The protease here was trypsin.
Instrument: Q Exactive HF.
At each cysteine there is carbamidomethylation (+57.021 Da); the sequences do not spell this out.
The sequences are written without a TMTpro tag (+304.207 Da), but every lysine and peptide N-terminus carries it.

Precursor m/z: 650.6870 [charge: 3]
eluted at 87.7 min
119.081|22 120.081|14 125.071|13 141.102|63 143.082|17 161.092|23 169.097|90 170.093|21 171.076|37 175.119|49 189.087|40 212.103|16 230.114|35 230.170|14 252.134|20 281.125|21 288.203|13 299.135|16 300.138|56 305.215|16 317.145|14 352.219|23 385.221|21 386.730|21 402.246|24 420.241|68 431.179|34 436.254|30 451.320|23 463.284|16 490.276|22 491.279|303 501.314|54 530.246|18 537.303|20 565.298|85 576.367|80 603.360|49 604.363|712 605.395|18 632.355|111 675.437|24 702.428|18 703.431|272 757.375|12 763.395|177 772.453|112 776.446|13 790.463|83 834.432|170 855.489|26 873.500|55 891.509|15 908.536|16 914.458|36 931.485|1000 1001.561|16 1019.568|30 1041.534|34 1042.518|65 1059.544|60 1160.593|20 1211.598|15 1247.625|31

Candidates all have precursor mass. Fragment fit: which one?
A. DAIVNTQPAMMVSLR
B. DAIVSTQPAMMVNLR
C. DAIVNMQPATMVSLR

B, peptide DAIVSTQPAMMVNLR. The matched b and y ions number 7 for A, 18 for B and 7 for C.

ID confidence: 0.99
Assignments: 931.485 y8, 604.363 b3, 491.279 b2, 703.431 b4, 763.395 y6, 834.432 y7, 772.453 b5-18, 632.355 y5, 169.097 int. PA, 790.463 b5, 576.367 a3, 420.241 b1, 1042.518 y9-17, 141.102 int. PA-28, 1059.544 y9, 300.138 int. PAM, 873.500 b6-18, 501.314 y4, 175.119 y1, 189.087 int. ST, 171.076 int. ST-18, 914.458 y8-17, 230.114 int. TQ, 431.179 int. PAMM, 1247.625 y11, 1019.568 b7, 402.246 y3, 675.437 a4, 161.092 int. ST-28, 385.221 y3-17, 1160.593 y10, 530.246 int. PAMMV, 212.103 int. TQ-18, 1001.561 b7-18, 463.284 a2, 299.135 int. STQ-18, 305.215 intact tag, 891.509 b6, 317.145 int. STQ, 288.203 y2